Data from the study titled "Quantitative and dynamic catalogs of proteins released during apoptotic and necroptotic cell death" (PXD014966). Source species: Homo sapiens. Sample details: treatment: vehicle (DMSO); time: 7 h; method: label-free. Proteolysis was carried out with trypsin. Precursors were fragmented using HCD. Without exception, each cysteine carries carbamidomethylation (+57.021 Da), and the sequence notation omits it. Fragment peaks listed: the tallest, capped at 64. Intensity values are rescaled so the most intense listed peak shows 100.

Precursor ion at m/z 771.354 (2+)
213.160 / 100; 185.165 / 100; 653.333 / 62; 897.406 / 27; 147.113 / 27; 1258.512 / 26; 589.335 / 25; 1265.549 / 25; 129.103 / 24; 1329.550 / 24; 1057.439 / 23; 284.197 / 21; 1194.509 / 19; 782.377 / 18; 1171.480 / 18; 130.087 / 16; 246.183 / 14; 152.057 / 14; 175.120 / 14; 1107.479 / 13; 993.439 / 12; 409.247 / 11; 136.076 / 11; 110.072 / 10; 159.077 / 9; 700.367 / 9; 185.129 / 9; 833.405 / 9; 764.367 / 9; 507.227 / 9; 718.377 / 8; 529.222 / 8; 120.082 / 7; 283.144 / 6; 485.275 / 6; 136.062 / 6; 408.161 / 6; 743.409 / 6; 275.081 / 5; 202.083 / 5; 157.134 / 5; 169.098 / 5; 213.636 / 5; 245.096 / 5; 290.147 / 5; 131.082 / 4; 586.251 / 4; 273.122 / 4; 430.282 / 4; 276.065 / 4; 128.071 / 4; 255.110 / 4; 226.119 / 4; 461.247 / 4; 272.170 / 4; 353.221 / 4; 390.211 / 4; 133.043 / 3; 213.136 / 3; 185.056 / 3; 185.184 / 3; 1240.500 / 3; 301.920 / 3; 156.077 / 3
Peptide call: VLASNCDEPM(+15.99)YVK
Certainty: very high, 99%
Elemental formula: C65H104N16O23S2
Monoisotopic mass: 1540.6902 Da
Cleavages seen: 10 of 12
Protein: Small ribosomal subunit protein eS12 (RPS12, P25398)
Protein positions: 51-63
Neutral mass: 1540.693 Da
Residues whose order the peaks leave open: V1-L2, P9-M10
Fragment annotation: [(147.113, "y1"), (246.183, "y2"), (409.247, "y3"), (653.333, "y5"), (782.377, "y6"), (897.406, "y7"), (1057.439, "y8"), (529.222, "y8++"), (1171.480, "y9"), (1258.512, "y10"), (1329.550, "y11"), (213.160, "b2"), (284.197, "b3"), (485.275, "b5"), (129.103, "y1-H2O"), (130.087, "y1-NH3"), (589.335, "y5-CH4SO"), (718.377, "y6-CH4SO"), (764.367, "y6-H2O"), (833.405, "y7-CH4SO"), (993.439, "y8-CH4SO"), (1107.479, "y9-CH4SO"), (1194.509, "y10-CH4SO"), (1240.500, "y10-H2O"), (1265.549, "y11-CH4SO"), (353.221, "b4-H2O"), (185.165, "a2"), (131.082, "internal-AS-CO"), (157.134, "internal-LA-CO"), (159.077, "internal-AS"), (185.129, "internal-LA"), (202.083, "internal-SN"), (245.096, "internal-PM(+15.99)"), (255.110, "internal-ASN-H2O"), (273.122, "internal-ASN"), (275.081, "internal-NC"), (276.065, "internal-CD"), (408.161, "internal-PM(+15.99)Y"), (507.227, "internal-PM(+15.99)YV"), (133.043, "imm(C(cam))"), (136.076, "imm(Y)")]